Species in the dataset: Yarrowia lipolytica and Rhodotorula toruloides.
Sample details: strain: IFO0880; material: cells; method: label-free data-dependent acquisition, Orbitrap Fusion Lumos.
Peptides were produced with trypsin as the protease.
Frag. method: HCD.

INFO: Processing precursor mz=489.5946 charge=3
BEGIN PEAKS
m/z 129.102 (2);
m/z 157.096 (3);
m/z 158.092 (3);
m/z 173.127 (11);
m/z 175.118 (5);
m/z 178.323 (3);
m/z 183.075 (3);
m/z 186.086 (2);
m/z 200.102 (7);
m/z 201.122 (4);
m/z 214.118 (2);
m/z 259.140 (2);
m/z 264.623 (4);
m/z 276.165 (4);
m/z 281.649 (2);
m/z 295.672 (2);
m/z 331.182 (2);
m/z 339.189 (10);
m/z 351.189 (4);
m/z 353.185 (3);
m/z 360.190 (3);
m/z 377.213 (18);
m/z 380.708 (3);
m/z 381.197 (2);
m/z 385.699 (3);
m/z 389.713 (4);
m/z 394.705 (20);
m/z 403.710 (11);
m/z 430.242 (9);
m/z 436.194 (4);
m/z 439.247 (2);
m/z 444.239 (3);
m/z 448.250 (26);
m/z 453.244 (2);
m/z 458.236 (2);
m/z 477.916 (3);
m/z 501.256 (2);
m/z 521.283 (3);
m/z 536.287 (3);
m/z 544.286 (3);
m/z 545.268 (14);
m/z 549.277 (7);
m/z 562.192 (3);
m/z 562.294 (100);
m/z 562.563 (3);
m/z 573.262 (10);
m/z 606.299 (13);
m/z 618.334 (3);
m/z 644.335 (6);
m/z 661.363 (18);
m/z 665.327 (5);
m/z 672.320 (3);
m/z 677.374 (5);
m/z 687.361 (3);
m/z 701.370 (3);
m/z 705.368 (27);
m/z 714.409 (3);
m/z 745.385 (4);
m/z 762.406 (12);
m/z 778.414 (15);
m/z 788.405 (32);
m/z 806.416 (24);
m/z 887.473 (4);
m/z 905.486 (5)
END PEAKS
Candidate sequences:
1) SPNHLGVTVNATTR: 0.99
Calculated monoisotopic mass: 1465.7637 Da; Mass error: -1.2 ppm; Share of listed intensity explained: 83%; Backbone bonds with an ion: 10 of 13; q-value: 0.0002; Observed mass: 1465.762 Da; Order taken from the database: S1-H4
Fragment matches:
175.118  y_1
276.165  y_2
377.213  y_3
448.250  y_4
562.294  y_5
281.649  y_5^2+
661.363  y_6
331.182  y_6^2+
762.406  y_7
436.194  b_4
549.277  b_5
606.299  b_6
705.368  b_7
353.185  b_7^2+
806.416  b_8
403.710  b_8^2+
905.486  b_9
453.244  b_9^2+
158.092  y_1-NH3
259.140  y_2-NH3
360.190  y_3-NH3
430.242  y_4-H2O
544.286  y_5-H2O
545.268  y_5-NH3
644.335  y_6-NH3
745.385  y_7-NH3
687.361  b_7-H2O
788.405  b_8-H2O
394.705  b_8-H2O^2+
887.473  b_9-H2O
444.239  b_9-H2O^2+
501.256  b_10-H2O^2+
157.096  a_2
521.283  a_5
677.374  a_7
778.414  a_8
173.127  int VT-CO
186.086  int NA
201.122  int VT
214.118  int VN
618.334  int PNHLGV